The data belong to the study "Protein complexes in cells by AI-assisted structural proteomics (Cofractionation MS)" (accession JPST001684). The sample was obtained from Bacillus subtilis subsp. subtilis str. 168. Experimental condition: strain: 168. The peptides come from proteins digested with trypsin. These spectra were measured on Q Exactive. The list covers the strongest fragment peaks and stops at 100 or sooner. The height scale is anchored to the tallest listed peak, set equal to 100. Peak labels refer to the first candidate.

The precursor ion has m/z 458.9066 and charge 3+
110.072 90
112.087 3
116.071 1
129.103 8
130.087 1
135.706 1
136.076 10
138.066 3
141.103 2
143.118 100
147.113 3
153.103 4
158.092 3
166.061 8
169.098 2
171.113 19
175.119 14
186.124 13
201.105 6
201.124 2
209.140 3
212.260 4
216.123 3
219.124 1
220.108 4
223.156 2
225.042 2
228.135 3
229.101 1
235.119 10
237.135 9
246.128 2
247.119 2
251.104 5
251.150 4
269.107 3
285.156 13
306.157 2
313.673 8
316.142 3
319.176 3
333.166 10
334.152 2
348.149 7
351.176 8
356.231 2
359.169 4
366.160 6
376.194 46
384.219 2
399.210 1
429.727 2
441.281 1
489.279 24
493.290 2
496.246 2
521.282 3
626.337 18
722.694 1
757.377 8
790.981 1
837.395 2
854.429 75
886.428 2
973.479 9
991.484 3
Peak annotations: 175.119 y1; 319.176 y3; 376.194 y4; 489.279 y5; 626.337 y6; 313.673 y6(2+); 757.377 y7; 854.429 y8; 991.484 y9; 496.246 y9(2+); 171.113 b2; 285.156 b3; 384.219 b4; 521.282 b5; 886.428 b8; 158.092 y1-NH3; 359.169 y4-NH3; 837.395 y8-NH3; 973.479 y9-H2O; 153.103 b2-H2O; 143.118 a2; 356.231 a4; 493.290 a5; 201.105 int(PM-CO); 209.140 int(VH-CO); 223.156 int(HI-CO); 228.135 int(LN); 229.101 int(PM); 235.119 int(HP); 237.135 int(VH); 251.150 int(HI); 269.107 int(MH); 351.176 int(NVH); 366.160 int(HPM); 110.072 immonium H; 112.087 immonium R-NH3
Assignment: GLNVHPMHIGGSR
How sure: 0.99
Theoretical neutral mass: 1373.6986 Da
Matched intensity: 83%
Cleavages seen: 10 of 12
Protein: UPF0173 metal-dependent hydrolase YtkL (ytkL, Q795U4)
Position in protein: 82-94
Measured neutral mass: 1373.698 Da